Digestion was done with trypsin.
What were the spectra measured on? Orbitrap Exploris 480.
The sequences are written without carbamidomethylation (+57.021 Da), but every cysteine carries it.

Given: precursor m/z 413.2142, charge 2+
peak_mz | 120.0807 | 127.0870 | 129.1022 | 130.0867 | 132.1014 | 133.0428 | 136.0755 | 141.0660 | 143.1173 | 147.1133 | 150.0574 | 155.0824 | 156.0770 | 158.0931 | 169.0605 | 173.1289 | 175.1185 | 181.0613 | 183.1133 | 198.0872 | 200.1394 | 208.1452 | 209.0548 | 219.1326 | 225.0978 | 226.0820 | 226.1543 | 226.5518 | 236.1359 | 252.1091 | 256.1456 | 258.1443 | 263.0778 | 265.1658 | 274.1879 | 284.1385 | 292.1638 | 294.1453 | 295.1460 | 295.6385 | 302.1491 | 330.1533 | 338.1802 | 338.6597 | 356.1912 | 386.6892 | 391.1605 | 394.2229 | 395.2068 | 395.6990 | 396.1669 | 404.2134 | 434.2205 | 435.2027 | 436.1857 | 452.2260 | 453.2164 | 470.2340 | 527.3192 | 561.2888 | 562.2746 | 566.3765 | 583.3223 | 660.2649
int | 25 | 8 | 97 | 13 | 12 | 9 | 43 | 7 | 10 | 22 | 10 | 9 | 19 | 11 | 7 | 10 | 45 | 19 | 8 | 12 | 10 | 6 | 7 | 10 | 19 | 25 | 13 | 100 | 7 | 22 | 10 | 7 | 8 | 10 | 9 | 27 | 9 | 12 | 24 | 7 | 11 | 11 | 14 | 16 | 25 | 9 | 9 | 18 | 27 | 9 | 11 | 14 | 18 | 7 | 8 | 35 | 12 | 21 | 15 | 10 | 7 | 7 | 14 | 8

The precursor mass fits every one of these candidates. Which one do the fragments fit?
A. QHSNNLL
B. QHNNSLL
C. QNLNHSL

Choice C, QNLNHSL. Matches (b and y ions) = 1 for A, 1 for B and 6 for C.

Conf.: very likely
Ion assignments: y1 (132.1014) | y2 (219.1326) | b2-H2O (225.0978) | b2-NH3 (226.0820) | y5++ (292.1638) | b5-H2O++ (295.1460) | b5-NH3++ (295.6385) | b3-H2O (338.1802) | b6-H2O++ (338.6597) | b3 (356.1912) | precursor-H2O++ (404.2134) | b4-H2O (452.2260) | b4 (470.2340) | y5 (583.3223)